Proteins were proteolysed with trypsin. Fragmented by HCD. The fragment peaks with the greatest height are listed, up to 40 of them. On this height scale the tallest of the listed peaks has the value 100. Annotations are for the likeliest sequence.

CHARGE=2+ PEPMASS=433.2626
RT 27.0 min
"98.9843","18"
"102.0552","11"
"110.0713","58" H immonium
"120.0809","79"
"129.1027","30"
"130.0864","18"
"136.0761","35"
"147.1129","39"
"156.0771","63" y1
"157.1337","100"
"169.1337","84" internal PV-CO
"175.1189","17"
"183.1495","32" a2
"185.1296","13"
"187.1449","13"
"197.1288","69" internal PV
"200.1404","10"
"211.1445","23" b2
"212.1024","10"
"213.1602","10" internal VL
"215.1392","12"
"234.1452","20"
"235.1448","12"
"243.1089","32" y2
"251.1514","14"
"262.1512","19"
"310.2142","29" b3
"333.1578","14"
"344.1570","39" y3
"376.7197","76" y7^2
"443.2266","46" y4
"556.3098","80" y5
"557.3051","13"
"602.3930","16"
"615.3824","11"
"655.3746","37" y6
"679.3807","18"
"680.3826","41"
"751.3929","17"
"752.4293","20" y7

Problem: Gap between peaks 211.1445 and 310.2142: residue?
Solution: The difference is 99.0697, which corresponds to valine (V), residue mass 99.0684.

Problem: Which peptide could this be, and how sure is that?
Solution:
1. LPVLVTSH (0.99)

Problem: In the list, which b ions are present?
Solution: b2 and b3.

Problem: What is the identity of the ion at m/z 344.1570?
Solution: m/z 344.1570 is assigned as y3, that is, the last 3 residues (TSH), charge 1+.